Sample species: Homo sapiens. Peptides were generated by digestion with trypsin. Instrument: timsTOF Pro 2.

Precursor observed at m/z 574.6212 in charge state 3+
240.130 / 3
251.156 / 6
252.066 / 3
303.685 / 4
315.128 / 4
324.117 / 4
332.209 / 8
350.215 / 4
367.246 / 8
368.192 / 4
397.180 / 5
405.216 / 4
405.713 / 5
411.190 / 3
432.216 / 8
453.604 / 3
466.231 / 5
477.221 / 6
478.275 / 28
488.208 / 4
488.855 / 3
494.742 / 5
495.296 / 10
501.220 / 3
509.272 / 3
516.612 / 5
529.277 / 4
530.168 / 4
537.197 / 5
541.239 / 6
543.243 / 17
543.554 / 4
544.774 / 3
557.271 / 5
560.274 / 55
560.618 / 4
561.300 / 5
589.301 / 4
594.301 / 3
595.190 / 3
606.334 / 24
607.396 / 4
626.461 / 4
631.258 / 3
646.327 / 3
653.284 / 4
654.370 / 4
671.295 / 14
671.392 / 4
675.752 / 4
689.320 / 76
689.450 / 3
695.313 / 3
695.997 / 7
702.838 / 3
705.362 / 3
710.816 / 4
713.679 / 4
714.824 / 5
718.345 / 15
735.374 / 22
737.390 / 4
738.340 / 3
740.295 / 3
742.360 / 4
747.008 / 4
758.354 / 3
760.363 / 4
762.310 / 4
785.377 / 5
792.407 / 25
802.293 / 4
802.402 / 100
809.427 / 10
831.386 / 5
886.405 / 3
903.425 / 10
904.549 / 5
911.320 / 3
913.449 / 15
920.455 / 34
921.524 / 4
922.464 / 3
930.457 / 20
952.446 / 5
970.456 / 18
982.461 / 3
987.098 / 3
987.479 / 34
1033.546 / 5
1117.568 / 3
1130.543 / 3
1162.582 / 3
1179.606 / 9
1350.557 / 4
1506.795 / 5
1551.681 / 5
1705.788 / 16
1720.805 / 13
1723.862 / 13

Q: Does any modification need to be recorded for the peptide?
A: No, nothing to report.

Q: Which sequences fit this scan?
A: HLVQQEGQLEQQER - 0.99

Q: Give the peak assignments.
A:
y(6): 802.402
y(5): 689.320
y(4): 560.274
b(8): 920.455
y(8): 987.479
b(4): 478.275
b(7): 792.407
b(5): 606.334
b(6): 735.374
y(7): 930.457
y(8)-NH3: 970.456
y(4)-NH3: 543.243
b(6)-NH3: 718.345
b(8)-NH3: 903.425
y(3): 432.216
b(3)-H2O: 332.209
y(6)-NH3: 785.377
b(9): 1033.546
internal QEG: 315.128
b(5)-NH3: 589.301
b(3): 350.215
b(6)++: 368.192
b(10): 1162.582

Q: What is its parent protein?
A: Involucrin (IVL, P07476), residues 405 to 418.